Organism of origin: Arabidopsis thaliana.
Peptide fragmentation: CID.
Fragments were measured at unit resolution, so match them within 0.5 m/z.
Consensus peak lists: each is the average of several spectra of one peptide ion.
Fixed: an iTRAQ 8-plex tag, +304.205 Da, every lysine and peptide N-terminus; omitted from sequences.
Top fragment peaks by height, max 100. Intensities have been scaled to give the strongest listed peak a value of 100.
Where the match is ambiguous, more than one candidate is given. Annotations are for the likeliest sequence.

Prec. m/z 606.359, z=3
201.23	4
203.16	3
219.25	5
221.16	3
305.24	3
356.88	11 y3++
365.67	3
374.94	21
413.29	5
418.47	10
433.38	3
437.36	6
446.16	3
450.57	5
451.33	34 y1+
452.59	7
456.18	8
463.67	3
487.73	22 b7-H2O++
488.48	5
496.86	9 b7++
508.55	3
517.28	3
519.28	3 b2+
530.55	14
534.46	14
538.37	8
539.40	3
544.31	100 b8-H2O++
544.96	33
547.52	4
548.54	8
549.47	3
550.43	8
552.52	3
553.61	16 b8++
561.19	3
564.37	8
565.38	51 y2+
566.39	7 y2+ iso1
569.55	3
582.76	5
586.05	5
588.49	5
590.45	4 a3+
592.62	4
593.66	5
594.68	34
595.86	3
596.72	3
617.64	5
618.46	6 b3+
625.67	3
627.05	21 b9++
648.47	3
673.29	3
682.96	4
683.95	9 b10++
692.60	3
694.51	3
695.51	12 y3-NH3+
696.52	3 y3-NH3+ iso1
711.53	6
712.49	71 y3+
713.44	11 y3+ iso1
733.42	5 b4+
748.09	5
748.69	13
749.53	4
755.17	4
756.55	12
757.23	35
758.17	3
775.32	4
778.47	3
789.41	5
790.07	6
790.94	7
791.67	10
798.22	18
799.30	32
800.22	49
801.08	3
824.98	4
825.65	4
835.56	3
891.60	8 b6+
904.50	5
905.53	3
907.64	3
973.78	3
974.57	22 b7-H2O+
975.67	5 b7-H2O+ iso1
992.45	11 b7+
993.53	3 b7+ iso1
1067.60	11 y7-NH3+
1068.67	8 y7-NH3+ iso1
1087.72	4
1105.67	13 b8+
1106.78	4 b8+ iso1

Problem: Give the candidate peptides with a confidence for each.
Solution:
  ITVDSATLFNK, probability 0.99

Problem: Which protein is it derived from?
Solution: 1-deoxy-D-xylulose 5-phosphate reductoisomerase, chloroplastic (DXR, Q9XFS9), residues 287 to 297.

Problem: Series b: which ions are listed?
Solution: b2, b3, b4, b6, b7, b8, b9 and b10.